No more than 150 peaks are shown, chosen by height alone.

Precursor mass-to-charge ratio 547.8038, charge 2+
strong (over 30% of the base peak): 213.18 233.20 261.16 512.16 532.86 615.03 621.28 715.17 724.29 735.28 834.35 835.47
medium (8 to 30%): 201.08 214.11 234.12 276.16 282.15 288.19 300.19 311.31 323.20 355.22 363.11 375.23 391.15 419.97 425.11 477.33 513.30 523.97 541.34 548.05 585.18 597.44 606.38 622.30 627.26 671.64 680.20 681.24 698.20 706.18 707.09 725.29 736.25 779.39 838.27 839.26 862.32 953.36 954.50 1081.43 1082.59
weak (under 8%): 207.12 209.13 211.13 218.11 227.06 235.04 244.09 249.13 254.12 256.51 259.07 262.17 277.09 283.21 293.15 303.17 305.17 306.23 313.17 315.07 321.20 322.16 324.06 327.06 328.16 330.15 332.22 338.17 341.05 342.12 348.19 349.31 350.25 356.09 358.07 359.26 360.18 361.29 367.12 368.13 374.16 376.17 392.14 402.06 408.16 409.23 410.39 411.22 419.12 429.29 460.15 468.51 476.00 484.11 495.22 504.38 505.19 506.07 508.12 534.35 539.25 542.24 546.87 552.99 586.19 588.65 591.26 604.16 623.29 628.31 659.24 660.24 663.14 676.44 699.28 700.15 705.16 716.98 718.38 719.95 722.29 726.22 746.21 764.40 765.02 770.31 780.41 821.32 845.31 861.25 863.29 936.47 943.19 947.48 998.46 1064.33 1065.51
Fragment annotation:
233.20	a2
261.16	b2
311.31	y5++
332.22	a3
338.17	y2
360.18	b3
361.29	b3 M+1
425.11	y3
621.28	y5
622.30	y5 M+1
735.28	y6
736.25	y6 M+1
834.35	y7
835.47	y7 M+1
947.48	y8
Top candidate: FIVNPVSYR
How sure: secure
Chemical formula: C52H79N13O13
Monoisotopic mass: 1093.5920 Da
Protein's organism: Bacillus subtilis
Residues the ladder does not order: P5-V6, Y8-R9

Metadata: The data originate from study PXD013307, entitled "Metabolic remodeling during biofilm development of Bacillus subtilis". Species: Bacillus subtilis subsp. subtilis NCIB 3610 = ATCC 6051 = DSM 10. The peptides come from proteins digested with trypsin. Fragmentation type: HCD. MS2 resolution: low (0.5 m/z tolerance).